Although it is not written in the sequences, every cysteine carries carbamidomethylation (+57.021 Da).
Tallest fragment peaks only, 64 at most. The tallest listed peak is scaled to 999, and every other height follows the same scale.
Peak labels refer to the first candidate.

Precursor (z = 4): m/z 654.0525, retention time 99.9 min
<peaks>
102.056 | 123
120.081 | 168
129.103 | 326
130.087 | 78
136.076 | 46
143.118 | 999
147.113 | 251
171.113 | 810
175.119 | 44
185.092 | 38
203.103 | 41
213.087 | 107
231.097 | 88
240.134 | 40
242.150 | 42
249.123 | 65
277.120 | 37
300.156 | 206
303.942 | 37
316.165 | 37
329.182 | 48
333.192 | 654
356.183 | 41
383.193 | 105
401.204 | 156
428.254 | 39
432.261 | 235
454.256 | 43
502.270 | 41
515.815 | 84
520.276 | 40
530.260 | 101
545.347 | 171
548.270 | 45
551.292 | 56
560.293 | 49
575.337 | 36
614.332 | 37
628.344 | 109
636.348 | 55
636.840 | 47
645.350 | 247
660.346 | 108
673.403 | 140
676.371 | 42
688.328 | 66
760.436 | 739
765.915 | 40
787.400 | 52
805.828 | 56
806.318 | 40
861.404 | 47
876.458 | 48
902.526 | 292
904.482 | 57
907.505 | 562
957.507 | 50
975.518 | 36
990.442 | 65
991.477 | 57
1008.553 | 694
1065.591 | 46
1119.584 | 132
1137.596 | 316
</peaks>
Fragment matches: 175.119 y1+, 861.404 y6+, 805.828 y13++, 660.346 b5+, 502.270 b8++, 102.056 immonium E, 120.081 immonium F
Likeliest peptide: QRDFLPFVCDGCSGIFCLEHR
Est. probability: 90%
Modifications: only the fixed ones
Formula: C113H169N33O33S3
Error: +3.3 ppm
Backbone bonds with an ion: 4 of 20
Residues the ladder does not order: Q1-L5, P6-V8, C9-I15, F16-H20
Probable second peptide in the scan: GLETFSQLVWK, 2+, precursor 654.36. Ions: 147.113 y1+, 171.113 b2+, 300.156 b3+, 333.192 y2+, 401.204 b4+, 432.261 y3+, 545.347 y4+, 548.270 b5+, 673.403 y5+, 760.436 y6+, 907.505 y7+, 975.518 b9+, 1008.553 y8+, 1137.596 y9+

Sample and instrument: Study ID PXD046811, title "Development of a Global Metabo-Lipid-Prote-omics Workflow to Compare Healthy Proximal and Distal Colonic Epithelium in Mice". Sample origin: Mus musculus. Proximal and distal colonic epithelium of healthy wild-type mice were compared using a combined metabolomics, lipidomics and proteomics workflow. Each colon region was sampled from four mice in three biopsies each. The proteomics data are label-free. Recorded for this sample: genotype: wild type; health: healthy. Digested with trypsin. How were the spectra acquired? On Q Exactive HF-X, using HCD.